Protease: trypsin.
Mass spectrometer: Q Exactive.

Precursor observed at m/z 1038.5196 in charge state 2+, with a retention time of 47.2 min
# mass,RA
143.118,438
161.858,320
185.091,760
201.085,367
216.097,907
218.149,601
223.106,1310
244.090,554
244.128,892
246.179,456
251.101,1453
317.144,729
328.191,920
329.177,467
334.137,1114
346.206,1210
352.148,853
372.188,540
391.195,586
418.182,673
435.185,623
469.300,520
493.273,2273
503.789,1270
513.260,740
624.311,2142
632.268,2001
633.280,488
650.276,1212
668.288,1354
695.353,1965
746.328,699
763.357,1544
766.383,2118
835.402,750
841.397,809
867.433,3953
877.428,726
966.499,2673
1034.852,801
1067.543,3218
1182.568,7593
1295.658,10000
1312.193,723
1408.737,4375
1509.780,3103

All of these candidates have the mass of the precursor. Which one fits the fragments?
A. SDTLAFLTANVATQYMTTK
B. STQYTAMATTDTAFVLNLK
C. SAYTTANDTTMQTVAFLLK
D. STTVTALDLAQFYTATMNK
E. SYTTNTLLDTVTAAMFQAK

Choice E (SYTTNTLLDTVTAAMFQAK).

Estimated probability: 99%
Ion assignments: 218.15 y_2, 346.21 y_3, 493.27 y_4, 624.31 y_5, 695.35 y_6, 766.38 y_7, 867.43 y_8, 966.50 y_9, 1067.54 y_10, 1182.57 y_11, 1295.66 y_12, 1408.74 y_13, 1509.78 y_14, 251.10 b_2, 352.15 b_3, 668.29 b_6, 329.18 y_3-NH3, 334.14 b_3-H2O, 435.19 b_4-H2O, 650.28 b_6-H2O, 763.36 b_7-H2O, 877.43 b_8-NH3, 223.11 a_2, 216.10 internal TN, 244.13 internal TAA, 317.14 internal TTN